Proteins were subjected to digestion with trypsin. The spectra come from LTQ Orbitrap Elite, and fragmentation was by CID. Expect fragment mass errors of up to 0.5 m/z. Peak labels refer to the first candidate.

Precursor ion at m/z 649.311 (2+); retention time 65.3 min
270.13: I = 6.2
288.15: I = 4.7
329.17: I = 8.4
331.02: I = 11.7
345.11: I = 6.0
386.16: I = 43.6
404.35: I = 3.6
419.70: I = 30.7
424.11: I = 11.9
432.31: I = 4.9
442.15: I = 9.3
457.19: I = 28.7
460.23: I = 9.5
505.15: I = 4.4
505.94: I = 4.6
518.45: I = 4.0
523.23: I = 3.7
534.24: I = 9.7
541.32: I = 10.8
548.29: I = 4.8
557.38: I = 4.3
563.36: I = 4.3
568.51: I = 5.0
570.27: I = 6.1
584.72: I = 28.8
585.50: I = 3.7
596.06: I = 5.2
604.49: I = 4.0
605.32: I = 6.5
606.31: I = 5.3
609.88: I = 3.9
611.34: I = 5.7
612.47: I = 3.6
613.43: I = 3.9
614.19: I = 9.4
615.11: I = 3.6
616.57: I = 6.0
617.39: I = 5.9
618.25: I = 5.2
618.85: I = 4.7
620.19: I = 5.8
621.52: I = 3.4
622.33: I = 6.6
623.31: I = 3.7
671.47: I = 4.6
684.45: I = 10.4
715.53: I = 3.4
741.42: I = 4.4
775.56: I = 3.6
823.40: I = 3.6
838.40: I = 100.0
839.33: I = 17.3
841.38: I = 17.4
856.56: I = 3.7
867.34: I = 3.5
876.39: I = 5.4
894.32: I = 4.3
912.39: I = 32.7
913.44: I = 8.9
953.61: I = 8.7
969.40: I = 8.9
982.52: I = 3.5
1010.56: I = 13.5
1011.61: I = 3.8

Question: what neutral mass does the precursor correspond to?
Evaluating 2 × (m/z − 1.00728) gives 1296.607 Da.

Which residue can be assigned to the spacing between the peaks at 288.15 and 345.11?
The peaks are 56.96 apart, matching glycine (G) with residue mass 57.02.

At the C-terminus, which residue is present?
R, arginine.

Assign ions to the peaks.
mz,ion
329.17,y_3
386.16,y_4
457.19,y_5
570.27,y_6
684.45,y_8
741.42,y_9
838.40,y_10
419.70,y_10^2
953.61,y_11
1010.56,y_12
541.32,y_13^2
584.72,y_14^2
288.15,b_3
345.11,b_4
460.23,b_5
614.19,b_7
841.38,b_10
912.39,b_11
969.40,b_12
270.13,b_3-H2O
442.15,b_5-H2O
823.40,b_10-H2O
894.32,b_11-H2O
615.11,b_7 iso1
839.33,y_10 iso1
913.44,b_11 iso1
1011.61,y_12 iso1

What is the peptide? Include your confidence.
[Acetyl]-SSAGDPGGGIAGPGR (very strong, 99%)

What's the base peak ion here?
m/z: 838.40 | Ion: y_10 | Description: the last 10 residues (PGGGIAGPGR), charge 1+

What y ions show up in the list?
y3, y4, y5, y6, y8, y9, y10, y11, y12, y13 and y14.

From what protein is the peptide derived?
Myb-like domain-containing protein (LOC123053178, A0A3B6DDT6, Triticum aestivum), residues 2 to 16; it is shared, with other genes numbering 3.

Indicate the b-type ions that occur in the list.
b3, b4, b5, b7, b10, b11 and b12.